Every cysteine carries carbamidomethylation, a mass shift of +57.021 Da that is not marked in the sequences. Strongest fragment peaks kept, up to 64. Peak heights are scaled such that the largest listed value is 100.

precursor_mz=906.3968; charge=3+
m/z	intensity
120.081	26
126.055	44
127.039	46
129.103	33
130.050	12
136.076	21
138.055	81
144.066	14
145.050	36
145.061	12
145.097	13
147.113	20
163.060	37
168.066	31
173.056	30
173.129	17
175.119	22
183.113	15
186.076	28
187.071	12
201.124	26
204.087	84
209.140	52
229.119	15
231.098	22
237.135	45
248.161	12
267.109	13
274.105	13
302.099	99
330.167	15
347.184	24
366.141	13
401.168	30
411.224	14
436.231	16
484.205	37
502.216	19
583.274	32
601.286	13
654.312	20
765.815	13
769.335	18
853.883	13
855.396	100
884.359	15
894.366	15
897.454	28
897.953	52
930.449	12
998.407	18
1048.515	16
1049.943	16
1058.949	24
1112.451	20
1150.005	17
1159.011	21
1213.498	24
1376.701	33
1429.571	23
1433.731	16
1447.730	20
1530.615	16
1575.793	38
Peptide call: DGEVTVTEVEQTN[Deamidated]TTNNDDGGEYTK [very likely]
PTMs: deamidation on N13; Calculated monoisotopic mass: 2716.1471 Da; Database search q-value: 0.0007; Protein match: LIM zinc-binding domain-containing protein (A0A8R1WIG1); Residues: 31-55; Protein's organism: Bombyx mori; Order taken from the database: D1-G2, T7-V9, E10-Q11, N13-T14, G20-E22
Peak identities: 147.11 (y1 +K), 248.16 (y2 +T), 411.22 (y3 +Y), 654.31 (y6 +GGE), 769.34 (y7 +D), 884.36 (y8 +D), 998.41 (y9 +N), 1112.45 (y10 +N), 1213.50 (y11 +T), 1429.57 (y13 +N[Deamidated]T), 1530.62 (y14 +T), 765.82 (y14^2+), 894.37 (y16^2+ +EQ), 1058.95 (y19^2+ +TEV), 1159.01 (y21^2+ +TV), 173.06 (b2 +DG), 302.10 (b3 +E), 401.17 (b4 +V), 502.22 (b5 +T), 601.29 (b6 +V), 930.45 (b9 +TEV), 129.10 (y1-18), 1049.94 (y19-18^2+), 1150.01 (y21-18^2+), 484.21 (b5-18), 583.27 (b6-18), 145.06 (a2), 274.11 (a3), 330.17 (EVT internal), 136.08 (immonium Y)

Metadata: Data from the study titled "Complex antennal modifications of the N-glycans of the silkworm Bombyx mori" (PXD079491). The biological material was derived from Bombyx mori. Conditions of this sample: extract: HILIC glycopeptide enrichment, trypsin in-solution digest. The peptides come from proteins digested with trypsin. Instrument: Q Exactive HF, HCD.